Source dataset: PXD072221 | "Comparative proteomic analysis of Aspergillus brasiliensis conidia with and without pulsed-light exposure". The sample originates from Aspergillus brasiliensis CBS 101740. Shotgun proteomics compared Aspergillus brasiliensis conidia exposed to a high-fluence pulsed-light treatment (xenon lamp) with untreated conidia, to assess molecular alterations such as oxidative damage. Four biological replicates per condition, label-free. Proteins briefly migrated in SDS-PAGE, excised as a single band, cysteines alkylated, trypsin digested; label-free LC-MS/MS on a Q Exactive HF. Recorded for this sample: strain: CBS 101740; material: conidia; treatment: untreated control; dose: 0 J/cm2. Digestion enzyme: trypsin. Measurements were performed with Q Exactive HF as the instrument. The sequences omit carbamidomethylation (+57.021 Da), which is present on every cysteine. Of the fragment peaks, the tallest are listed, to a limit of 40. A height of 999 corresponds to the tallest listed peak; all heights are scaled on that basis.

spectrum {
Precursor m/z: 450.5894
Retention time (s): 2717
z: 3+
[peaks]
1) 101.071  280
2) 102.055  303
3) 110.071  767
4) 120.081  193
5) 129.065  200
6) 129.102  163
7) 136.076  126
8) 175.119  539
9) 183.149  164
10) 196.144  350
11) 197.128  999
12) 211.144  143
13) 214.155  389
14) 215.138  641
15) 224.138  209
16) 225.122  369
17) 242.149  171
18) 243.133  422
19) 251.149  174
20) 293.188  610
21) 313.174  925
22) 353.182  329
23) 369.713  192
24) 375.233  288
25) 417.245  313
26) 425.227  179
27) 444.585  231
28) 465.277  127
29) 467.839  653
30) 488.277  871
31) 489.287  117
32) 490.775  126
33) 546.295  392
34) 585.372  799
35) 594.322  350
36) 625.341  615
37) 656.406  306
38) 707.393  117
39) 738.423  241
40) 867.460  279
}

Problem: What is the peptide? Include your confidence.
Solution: QLQIEIHALER - firm

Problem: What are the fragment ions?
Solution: [(313.174, "y5^2"), (488.277, "y4"), (110.071, "imm. H"), (215.138, "int. IE-28"), (625.341, "y5"), (175.119, "y1"), (243.133, "int. IE"), (546.295, "y9-17^2"), (214.155, "a2"), (225.122, "b2-17"), (594.322, "b5-18"), (353.182, "b3-17"), (417.245, "y3"), (102.055, "imm. E"), (101.071, "a1"), (867.460, "y7"), (738.423, "y6"), (444.585, "parent-18^3"), (224.138, "b2-18"), (369.713, "y6^2"), (425.227, "y7-18^2"), (251.149, "int. IH"), (242.149, "b2"), (465.277, "b4-18"), (490.775, "y8^2")]